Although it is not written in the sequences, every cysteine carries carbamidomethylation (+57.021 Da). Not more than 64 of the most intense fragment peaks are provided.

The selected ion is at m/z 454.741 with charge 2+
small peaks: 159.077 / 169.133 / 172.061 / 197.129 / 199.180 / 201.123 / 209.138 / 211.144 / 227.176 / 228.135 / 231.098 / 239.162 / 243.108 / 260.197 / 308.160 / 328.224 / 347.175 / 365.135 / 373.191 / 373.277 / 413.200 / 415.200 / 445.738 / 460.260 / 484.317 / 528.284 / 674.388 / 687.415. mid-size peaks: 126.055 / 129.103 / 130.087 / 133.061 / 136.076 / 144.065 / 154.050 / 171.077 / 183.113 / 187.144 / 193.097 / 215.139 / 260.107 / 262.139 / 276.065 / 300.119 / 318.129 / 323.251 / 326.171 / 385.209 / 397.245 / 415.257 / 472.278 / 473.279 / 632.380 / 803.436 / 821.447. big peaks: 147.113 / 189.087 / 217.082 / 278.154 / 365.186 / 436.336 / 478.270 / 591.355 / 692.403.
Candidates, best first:
* SETLLSMK - 99%
Chemical formula: C38H69N9O14S; Calculated mass: 907.4685 Da; Explained intensity: 67%; Backbone bonds with an ion: 7 of 7; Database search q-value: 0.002; From protein: Programmed cell death protein 4 (LOC113492296, A0A7E5VB81); Protein positions: 273-280; Protein's organism: Trichoplusia ni; Residues whose order the peaks leave open: none
Explained peaks: 129.10 [y1-H2O], 130.09 [y1-NH3], 147.11 [y1], 183.11 [int. LS-H2O], 187.14 [int. TL-CO], 189.09 [a2], 197.13 [int. TL-H2O], 199.18 [int. LL-CO], 201.12 [int. LS], 215.14 [int. TL], 217.08 [b2], 227.18 [int. LL], 231.10 [int. ET], 278.15 [y2], 300.12 [b3-H2O], 318.13 [b3], 328.22 [int. TLL], 347.18 [y3-H2O], 365.19 [y3], 413.20 [b4-H2O], 415.26 [int. TLLS], 445.74 [p-H2O²⁺], 460.26 [y4-H2O], 478.27 [y4], 591.36 [y5], 674.39 [y6-H2O], 692.40 [y6], 803.44 [y7-H2O], 821.45 [y7]

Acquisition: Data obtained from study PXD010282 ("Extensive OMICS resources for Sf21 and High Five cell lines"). Organisms in this study: Spodoptera frugiperda and Trichoplusia ni. Experimental condition: strain: High Five; material: cells; extract: tryptic peptides, high pH reversed-phase prefractionated; method: MaxQuant Andromeda peak list, HCD FTMS. Cleaved with trypsin. Multiply charged fragments may be listed at their singly charged m/z, since the data were charge-deconvoluted.